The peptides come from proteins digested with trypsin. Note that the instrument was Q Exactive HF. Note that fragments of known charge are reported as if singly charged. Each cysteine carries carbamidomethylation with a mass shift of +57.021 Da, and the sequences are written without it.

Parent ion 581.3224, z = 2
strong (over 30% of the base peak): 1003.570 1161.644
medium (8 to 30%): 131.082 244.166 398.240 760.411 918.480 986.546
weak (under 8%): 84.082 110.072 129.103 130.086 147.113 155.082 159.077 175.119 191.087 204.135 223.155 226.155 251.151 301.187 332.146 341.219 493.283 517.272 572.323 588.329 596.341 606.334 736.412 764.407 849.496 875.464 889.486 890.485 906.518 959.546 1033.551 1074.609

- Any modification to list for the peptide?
  Nope.

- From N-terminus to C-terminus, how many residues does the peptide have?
  12 residues.

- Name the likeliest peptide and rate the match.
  {"SAPGPRPTPGPK": 0.99}

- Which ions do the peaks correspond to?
  147.113 [y(1)], 244.166 [y(2)], 301.187 [y(3)], 398.240 [y(4)], 596.341 [y(6)], 849.496 [y(8)], 906.518 [y(9)], 1003.570 [y(10)], 1074.609 [y(11)], 159.077 [b(2)], 764.407 [b(8)], 918.480 [b(10)], 129.103 [y(1)-18], 130.086 [y(1)-17], 226.155 [y(2)-18], 889.486 [y(9)-17], 986.546 [y(10)-17], 493.283 [y(10)-18(2+)], 131.082 [a(2)], 736.412 [a(8)], 890.485 [a(10)], 572.323 [precursor-18(2+)], 1161.644 [precursor], 155.082 [internal-PG], 606.334 [internal-PGPRPT], 84.082 [imm(K-17)]

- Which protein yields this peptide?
  Translation initiation factor IF-2 (infB, A0ABY3YYQ4), residues 122 to 133.

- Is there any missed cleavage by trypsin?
  Zero.

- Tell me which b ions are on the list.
  b2, b8 and b10.

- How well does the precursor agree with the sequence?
  By calculation the m/z is 581.3224, which means an error of 0.0 ppm.